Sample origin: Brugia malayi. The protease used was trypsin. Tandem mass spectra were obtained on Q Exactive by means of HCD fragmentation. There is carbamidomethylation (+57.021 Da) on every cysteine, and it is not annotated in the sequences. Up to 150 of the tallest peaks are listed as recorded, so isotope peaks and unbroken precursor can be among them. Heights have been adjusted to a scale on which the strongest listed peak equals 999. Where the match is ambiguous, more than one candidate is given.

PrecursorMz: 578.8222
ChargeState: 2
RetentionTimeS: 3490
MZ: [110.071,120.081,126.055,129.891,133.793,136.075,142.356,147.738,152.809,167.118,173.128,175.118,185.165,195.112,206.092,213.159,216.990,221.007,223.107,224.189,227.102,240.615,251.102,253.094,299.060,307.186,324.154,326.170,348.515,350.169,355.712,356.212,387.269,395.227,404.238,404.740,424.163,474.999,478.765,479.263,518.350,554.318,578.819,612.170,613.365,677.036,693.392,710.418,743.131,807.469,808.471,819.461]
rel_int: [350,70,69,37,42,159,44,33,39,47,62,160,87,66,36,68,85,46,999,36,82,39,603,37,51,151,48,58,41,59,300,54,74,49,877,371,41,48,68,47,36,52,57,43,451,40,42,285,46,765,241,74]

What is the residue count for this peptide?
The peptide has 10 residues.

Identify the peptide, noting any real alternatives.
SYVPPPEVLR 99%

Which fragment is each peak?
175.118 (y1), 387.269 (y3), 613.365 (y5), 307.186 (y5(2+)), 710.418 (y6), 355.712 (y6(2+)), 807.469 (y7), 404.238 (y7(2+)), 251.102 (b2), 350.169 (b3), 693.392 (y6-17), 223.107 (a2), 578.819 (parent(2+)), 167.118 (internal PP-28), 185.165 (internal VL-28), 195.112 (internal PP), 213.159 (internal VL), 227.102 (internal PE), 324.154 (internal PPE), 326.170 (internal PEV), 136.075 (Imm-Y), 356.212 (y6(2+) 13C), 404.740 (y7(2+) 13C), 808.471 (y7 13C)

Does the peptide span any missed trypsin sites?
No.

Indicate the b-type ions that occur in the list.
b2 and b3.

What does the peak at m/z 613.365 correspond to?
m/z 613.365 is due to y5, that is, the last 5 residues (PEVLR), charge 1+.

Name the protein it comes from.
Major antigen, putative (Bma-lfi-1.1, A0A4E9FCT2), residues 402 to 411.